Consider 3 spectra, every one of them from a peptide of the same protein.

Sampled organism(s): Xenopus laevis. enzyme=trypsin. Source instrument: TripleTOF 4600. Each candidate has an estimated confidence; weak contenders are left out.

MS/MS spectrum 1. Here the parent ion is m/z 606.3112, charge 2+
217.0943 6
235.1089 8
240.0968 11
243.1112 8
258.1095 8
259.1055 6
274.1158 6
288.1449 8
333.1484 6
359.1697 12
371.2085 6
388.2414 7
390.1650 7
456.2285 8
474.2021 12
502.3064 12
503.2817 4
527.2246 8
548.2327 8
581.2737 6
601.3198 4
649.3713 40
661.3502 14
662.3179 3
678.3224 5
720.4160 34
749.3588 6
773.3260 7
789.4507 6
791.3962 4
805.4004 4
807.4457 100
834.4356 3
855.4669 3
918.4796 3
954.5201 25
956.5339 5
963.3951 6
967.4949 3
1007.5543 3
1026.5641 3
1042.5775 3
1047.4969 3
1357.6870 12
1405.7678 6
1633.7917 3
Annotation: 502.3064 y4+; 649.3713 y5+ +F; 720.4160 y6+ +A; 807.4457 y7+ +S; 954.5201 y8+ +F; 258.1095 b3+ +EGA; 1007.5543 y9-H2O+; 240.0968 b3-H2O+; 474.2021 b5-H2O+; 1047.4969 b10-H2O+; 235.1089 internal-FS; 243.1112 internal-NQ
Likeliest peptide: EGAFSAFNQLK
ID confidence: high, 99%
Competing matches: none

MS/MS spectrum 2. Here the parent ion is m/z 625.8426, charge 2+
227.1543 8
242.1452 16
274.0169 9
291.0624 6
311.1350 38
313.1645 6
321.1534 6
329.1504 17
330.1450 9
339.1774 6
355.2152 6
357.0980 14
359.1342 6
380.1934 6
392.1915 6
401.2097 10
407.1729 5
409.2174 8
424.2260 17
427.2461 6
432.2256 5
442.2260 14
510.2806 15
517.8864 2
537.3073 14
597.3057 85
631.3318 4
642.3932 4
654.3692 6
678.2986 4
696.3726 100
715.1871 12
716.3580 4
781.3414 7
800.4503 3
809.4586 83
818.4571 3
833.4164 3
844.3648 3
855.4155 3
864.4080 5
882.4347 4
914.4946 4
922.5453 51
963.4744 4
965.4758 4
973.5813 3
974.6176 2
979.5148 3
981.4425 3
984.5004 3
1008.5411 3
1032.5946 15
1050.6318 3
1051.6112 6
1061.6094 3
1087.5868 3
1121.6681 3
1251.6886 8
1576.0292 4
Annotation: 409.2174 y3+ +AYR; 510.2806 y4+ +T; 597.3057 y5+ +S; 696.3726 y6+ +V; 809.4586 y7+ +L; 922.5453 y8+ +L; 329.1504 b3+ +EAQ; 442.2260 b4+ +L; 654.3692 b6+ +LV; 321.1534 y2-NH3+; 392.1915 y3-NH3+; 1032.5946 y9-H2O+; 311.1350 b3-H2O+; 424.2260 b4-H2O+; 537.3073 b5-H2O+
Likeliest peptide: EAQLLVSTAYR
ID confidence: high, 99%
Competing matches: none

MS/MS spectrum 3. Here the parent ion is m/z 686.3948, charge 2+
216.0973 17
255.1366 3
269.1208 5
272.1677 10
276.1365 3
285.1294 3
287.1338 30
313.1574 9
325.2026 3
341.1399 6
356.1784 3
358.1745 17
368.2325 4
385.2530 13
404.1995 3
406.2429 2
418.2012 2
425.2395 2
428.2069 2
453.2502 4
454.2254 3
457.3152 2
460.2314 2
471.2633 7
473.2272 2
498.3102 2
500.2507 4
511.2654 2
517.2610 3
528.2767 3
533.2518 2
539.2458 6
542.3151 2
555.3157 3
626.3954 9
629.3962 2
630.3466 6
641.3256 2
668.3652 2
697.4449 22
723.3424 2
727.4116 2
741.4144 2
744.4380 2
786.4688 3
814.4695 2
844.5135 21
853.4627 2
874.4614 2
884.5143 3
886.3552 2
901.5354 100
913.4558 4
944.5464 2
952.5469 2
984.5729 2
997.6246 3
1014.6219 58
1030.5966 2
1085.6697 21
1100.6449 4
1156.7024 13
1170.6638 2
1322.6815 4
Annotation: 272.1677 y2+ +PR; 385.2530 y3+ +L; 626.3954 y5+ +QI; 697.4449 y6+ +A; 844.5135 y7+ +F; 901.5354 y8+ +G; 1014.6219 y9+ +L; 1085.6697 y10+ +A; 1156.7024 y11+ +A; 216.0973 b2+ +TN; 287.1338 b3+ +A; 358.1745 b4+ +A; 471.2633 b5+ +L; 528.2767 b6+ +G; 874.4614 b9+ +FAQ; 368.2325 y3-NH3+; 884.5143 y8-NH3+; 269.1208 b3-H2O+; 341.1399 b4-NH3+; 453.2502 b5-H2O+; 454.2254 b5-NH3+; 276.1365 internal-GFA
Likeliest peptide: TNAALGFAQILPR
ID confidence: high, 99%
Competing matches: none

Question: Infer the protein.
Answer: Mitochondrial inner membrane m-AAA protease component paraplegin (spg7.L, A0A8J0U646).

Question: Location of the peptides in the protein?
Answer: EGAFSAFNQLK (254-264), TNAALGFAQILPR (573-585), EAQLLVSTAYR (674-684).

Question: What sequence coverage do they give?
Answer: 35 of its 767 residues (5%).